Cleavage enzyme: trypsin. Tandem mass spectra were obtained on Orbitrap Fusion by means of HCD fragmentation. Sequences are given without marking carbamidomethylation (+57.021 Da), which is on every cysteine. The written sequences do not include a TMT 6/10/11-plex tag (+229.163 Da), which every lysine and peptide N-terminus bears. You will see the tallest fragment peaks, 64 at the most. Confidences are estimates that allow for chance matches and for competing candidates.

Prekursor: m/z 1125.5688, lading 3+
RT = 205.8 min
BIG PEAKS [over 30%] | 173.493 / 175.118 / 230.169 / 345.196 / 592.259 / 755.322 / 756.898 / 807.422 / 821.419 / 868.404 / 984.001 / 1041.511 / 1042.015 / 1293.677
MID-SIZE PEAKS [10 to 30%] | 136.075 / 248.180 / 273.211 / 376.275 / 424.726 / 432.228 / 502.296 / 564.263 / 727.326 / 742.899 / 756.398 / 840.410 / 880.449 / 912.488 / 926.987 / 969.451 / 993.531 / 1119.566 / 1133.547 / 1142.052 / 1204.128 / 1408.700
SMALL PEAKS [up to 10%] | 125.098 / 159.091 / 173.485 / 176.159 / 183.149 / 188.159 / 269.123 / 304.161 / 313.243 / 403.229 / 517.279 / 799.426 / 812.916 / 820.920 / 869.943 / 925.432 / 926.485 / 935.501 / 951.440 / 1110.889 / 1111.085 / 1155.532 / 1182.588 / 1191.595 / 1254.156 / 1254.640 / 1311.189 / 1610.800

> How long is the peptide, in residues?
Residue count: 25.

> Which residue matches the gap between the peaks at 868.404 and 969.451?
They sit 101.047 apart, and that matches threonine (T) (residue mass 101.048).

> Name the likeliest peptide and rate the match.
1. DSCYLTWKEPLDDGGSVITNYVVER, 99%

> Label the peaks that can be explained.
821.419: b9^2, 230.169: whole tag, 756.898: b8^2, 175.118: y1, 1042.015: b13^2 M+1, 345.196: b1, 984.001: b12^2, 868.404: b5, 755.322: b4, 1293.677: y12, 1041.511: b13^2, 592.259: b3, 969.451: b6, 727.326: a4, 880.449: y7, 840.410: a5, 1119.566: precursor-18^3, 136.075: immonium Y, 993.531: y8, 1408.700: y13, 564.263: a3, 926.987: b11^2 M+1, 1133.547: b16-17^2, 1142.052: b16^2, 502.296: y4, 432.228: b2, 926.485: b11^2, 1191.595: b17^2, 403.229: y3, 869.943: b10^2, 1182.588: b17-18^2, 1155.532: b7, 304.161: y2, 1254.156: y20^2, 951.440: b6-18, 159.091: immonium W

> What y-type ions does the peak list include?
y1, y2, y3, y4, y7, y8, y12, y13 and y20.

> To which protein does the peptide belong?
Titin (A0A480SN35), residues 12099 to 12123 (other genes whose proteins hold it: 19).

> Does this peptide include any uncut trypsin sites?
1; cleavage was missed after K8.

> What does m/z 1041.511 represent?
Ion: b13^2. m/z: 1041.511. Corresponds to the first 13 residues (DSCYLTWKEPLDD), charge 2+.